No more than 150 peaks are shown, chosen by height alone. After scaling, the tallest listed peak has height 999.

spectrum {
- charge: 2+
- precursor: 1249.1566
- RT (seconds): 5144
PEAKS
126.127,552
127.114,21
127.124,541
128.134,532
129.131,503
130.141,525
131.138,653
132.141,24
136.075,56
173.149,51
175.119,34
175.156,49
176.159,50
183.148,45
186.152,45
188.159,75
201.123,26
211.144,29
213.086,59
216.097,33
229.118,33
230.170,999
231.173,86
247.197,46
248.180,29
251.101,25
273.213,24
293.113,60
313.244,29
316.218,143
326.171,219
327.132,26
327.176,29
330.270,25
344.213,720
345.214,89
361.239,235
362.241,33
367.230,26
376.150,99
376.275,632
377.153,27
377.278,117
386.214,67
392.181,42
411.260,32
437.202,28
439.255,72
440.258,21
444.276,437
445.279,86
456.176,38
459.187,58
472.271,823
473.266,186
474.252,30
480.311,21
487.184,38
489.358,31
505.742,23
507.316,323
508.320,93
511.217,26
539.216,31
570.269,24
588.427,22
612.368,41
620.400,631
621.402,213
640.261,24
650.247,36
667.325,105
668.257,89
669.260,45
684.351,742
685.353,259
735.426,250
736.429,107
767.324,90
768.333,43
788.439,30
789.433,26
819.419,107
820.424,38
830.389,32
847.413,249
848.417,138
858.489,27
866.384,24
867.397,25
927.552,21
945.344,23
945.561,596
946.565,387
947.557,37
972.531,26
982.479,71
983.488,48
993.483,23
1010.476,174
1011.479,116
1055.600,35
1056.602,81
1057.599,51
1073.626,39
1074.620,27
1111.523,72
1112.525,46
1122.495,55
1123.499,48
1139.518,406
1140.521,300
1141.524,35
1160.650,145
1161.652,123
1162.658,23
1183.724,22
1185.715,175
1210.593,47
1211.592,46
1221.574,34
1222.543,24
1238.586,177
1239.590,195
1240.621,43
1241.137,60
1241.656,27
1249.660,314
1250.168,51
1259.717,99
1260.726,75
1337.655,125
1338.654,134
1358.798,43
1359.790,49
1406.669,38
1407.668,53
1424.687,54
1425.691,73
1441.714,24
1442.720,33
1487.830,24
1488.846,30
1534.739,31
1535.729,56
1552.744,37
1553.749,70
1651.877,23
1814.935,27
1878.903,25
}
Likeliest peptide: [TMT6plex]-NQPDYYEVVSQPIDLMK[TMT6plex]
Reliability: 0.99
Elemental formula: C107[13C]8H179N23[15N]2O34S | Bonds covered: 14 of 16 | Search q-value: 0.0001 | Order not fixed by the main ion series: P3-D4, P12-I13
Fragment assignments: 230.170 = cleaved tag; 472.271 = b2; 684.351 = b4; 344.213 = b1; 131.138 = reporter; 376.275 = y1; 620.400 = y3; 945.561 = y6; 126.127 = reporter; 127.124 = reporter; 128.134 = reporter; 130.141 = reporter; 129.131 = reporter; 444.276 = a2; 1139.518 = b7; 946.565 = y6 iso1; 507.316 = y2; 1140.521 = b7 iso1; 685.353 = b4 iso1; 735.426 = y4; 847.413 = b5; 326.171 = int. PID; 621.402 = y3 iso1; 1239.590 = b8 iso1; 1238.586 = b8; 1010.476 = b6; 1160.650 = y8; 316.218 = a1; 848.417 = b5 iso1; 1338.654 = b9 iso1; 1337.655 = b9; 1161.652 = y8 iso1; 377.278 = y1 iso1; 1011.479 = b6 iso1; 819.419 = a5; 736.429 = y4 iso1; 667.325 = b4-NH3; 1259.717 = y9; 376.150 = int. PDY; 508.320 = y2 iso1; 767.324 = int. PDYYEV; 668.257 = int. PDYYE; 345.214 = b1 iso1; 445.279 = a2 iso1; 231.173 = cleaved tag iso1; 1056.602 = y7-NH3; 1260.726 = y9 iso1; 1425.691 = b10 iso1; 1111.523 = a7; 439.255 = int. PIDL; 982.479 = a6; 293.113 = int. YE; 213.086 = int. PD; 1535.729 = b11-NH3; 136.075 = imm. Y; 1122.495 = b7-NH3; 1424.687 = b10; 1407.668 = b10-NH3; 1057.599 = y7-NH3 iso1; 1359.790 = y10 iso1; 983.488 = a6 iso1; 1123.499 = b7-NH3 iso1; 1210.593 = a8; 1112.525 = a7 iso1; 1211.592 = a8 iso1; 183.148 = int. PI-CO; 669.260 = int. PDYYE iso1; 1358.798 = y10; 768.333 = int. PDYYEV iso1; 392.181 = int. YEV; 1073.626 = y7; 1406.669 = b10-H2O; 456.176 = int. YYE; 820.424 = a5 iso1; 1552.744 = b11; 1141.524 = b7 iso2; 216.097 = int. SQ; 229.118 = int. EV; 830.389 = b5-NH3; 1534.739 = b11-H2O; 539.216 = int. PDYY; 1488.846 = y11 iso1; 327.176 = int. PID iso1; 211.144 = int. PI; 1074.620 = y7 iso1; 377.153 = int. PDY iso1; 327.132 = int. YY; 201.123 = int. EV-CO; 1487.830 = y11; 132.141 = reporter iso1; 1162.658 = y8 iso2; 927.552 = y6-H2O; 440.258 = int. PIDL iso1

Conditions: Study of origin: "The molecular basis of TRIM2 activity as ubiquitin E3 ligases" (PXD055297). Species in the dataset: Homo sapiens and Mus musculus. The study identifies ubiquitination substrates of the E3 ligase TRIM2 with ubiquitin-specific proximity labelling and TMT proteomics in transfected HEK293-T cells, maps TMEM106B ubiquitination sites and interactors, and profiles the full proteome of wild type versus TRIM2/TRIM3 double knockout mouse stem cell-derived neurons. Sample conditions: method: TMT isobaric labelling, high pH reversed-phase fractionation, nanoLC-MS/MS DDA; fraction: fraction 11. Peptides were produced with trypsin as the protease. Fragmentation was done with HCD.